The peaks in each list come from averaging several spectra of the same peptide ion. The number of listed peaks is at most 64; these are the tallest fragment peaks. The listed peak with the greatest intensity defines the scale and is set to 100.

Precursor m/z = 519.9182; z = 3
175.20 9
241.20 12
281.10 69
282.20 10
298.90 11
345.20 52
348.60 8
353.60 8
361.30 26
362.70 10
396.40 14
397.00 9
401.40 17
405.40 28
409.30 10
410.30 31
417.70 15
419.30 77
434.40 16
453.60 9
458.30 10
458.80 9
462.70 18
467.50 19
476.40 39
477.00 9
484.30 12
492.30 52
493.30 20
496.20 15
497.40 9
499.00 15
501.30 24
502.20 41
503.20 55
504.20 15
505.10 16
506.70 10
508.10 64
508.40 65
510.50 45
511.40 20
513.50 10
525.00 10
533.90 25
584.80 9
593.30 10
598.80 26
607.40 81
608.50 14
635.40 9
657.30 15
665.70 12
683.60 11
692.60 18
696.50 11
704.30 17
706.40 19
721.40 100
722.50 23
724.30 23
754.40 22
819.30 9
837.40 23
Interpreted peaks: b7^2 (362.70), y11^3 or b8-H2O^2 (410.30), y7^2 (417.70), b8^2 (419.30), y4-H2O (458.30), y4 or b9^2 (476.40), y9^2 (502.20), y5 (607.40), y5 isotope (608.50), y6 (721.40), y6 isotope (722.50), b7 (724.30), b8 (837.40)
Possible sequences:
1. Q(pyro)MSEPAPINMKSNK, secure, 98%
PTMs: cyclisation to pyroglutamate on Q1; Monoisotopic mass: 1556.7327 Da; Matched intensity: 32%; From protein: Adhesion defective protein 3 (adn3, O74522); Protein positions: 363-376; Organism: Schizosaccharomyces pombe

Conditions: The material is from Schizosaccharomyces pombe. Method used for fragmentation: CID. The fragment scans are low resolution (about ±0.5 m/z).